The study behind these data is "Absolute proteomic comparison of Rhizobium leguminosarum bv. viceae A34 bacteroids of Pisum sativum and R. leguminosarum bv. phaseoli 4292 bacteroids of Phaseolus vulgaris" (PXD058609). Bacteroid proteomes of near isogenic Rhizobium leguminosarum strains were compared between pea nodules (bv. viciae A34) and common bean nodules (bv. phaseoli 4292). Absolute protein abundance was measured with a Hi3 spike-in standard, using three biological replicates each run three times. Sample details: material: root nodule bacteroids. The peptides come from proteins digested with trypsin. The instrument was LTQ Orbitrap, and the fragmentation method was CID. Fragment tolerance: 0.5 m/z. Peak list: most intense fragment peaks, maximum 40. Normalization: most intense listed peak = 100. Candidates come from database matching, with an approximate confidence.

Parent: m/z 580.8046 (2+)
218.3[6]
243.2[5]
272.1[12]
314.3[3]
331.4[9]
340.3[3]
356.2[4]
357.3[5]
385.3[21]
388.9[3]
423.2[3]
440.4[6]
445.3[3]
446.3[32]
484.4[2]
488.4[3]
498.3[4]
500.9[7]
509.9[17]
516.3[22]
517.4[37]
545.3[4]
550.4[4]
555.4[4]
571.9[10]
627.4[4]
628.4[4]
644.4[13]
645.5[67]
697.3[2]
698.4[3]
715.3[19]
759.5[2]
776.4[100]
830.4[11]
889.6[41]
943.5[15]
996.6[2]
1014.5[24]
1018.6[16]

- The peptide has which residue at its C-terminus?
  K, that is, lysine.

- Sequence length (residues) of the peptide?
  Number of residues: 11.

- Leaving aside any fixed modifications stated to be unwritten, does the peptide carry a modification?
  The answer is no.

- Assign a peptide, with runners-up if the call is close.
  AAELMQADLAK (confident, 99%)

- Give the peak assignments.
  m/z 218.3: y2
m/z 272.1: b3
m/z 331.4: y3
m/z 357.3: a4
m/z 385.3: b4
m/z 388.9: y7^2+
m/z 445.3: y8^2+
m/z 446.3: y4
m/z 488.4: a5
m/z 498.3: b5-H2O
m/z 509.9: y9^2+
m/z 516.3: b5
m/z 517.4: y5
m/z 545.3: y10^2+
m/z 571.9: parent-H2O^2+
m/z 644.4: b6
m/z 645.5: y6
m/z 697.3: b7-H2O
m/z 698.4: b7-NH3
m/z 715.3: b7
m/z 759.5: y7-NH3
m/z 776.4: y7
m/z 830.4: b8
m/z 889.6: y8
m/z 943.5: b9
m/z 996.6: b10-H2O
m/z 1014.5: b10
m/z 1018.6: y9